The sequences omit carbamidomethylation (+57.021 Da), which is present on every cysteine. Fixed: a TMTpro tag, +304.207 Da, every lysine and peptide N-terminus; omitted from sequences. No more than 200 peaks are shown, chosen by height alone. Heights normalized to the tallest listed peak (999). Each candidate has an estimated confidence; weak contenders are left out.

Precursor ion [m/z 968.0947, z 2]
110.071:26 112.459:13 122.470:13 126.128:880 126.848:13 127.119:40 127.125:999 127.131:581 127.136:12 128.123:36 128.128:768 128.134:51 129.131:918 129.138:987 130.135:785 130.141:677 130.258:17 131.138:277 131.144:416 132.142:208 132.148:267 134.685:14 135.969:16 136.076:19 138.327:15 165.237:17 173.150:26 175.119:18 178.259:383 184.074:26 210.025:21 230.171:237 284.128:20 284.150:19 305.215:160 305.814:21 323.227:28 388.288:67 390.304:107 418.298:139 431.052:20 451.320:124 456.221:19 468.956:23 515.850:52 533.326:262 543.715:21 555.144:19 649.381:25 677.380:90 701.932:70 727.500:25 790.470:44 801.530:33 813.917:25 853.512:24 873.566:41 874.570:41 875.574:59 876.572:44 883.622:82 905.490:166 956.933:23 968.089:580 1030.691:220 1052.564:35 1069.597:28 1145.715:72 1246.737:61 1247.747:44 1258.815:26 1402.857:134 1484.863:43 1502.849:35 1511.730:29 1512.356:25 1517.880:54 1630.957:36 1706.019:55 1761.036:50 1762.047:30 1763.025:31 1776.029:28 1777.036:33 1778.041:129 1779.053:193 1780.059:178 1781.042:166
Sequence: IDGSLDFKK (confidence 99%)
Chemical formula: C70[13C]21H150N14[15N]6O24
Monoisotopic mass: 1934.1658 Da
Precursor error: +4.6 ppm
Bond coverage: 7 of 8
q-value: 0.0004
Protein: Fibrinogen gamma chain (Fgg, Q8VCM7)
Position in protein: 223-231
Fragment ions: 126.128 is reporter ion | 127.119 is reporter ion | 127.125 is reporter ion | 127.131 is reporter ion | 127.136 is reporter ion | 128.123 is reporter ion | 128.128 is reporter ion | 128.134 is reporter ion | 129.131 is reporter ion | 129.138 is reporter ion | 130.135 is reporter ion | 130.141 is reporter ion | 131.138 is reporter ion | 131.144 is reporter ion | 132.142 is reporter ion | 132.148 is reporter ion | 305.215 is cleaved tag | 390.304 is a1 | 418.298 is b1 | 451.320 is y1 | 533.326 is b2 | 649.381 is a4 | 677.380 is b4 | 701.932 is y7^2 | 790.470 is b5 | 883.622 is y2 | 905.490 is b6 | 968.089 is parent^2 | 1030.691 is y3 | 1052.564 is b7 | 1145.715 is y4 | 1402.857 is y7 | 1484.863 is b8 | 1517.880 is y8

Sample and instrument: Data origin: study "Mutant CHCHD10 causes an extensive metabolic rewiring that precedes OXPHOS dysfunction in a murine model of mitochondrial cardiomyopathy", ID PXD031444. Organism(s): Mus musculus. Conditions of this sample: material: heart. Peptides were generated by digestion with trypsin. The measurements used Orbitrap Fusion Lumos as the mass spectrometer and HCD for fragmentation.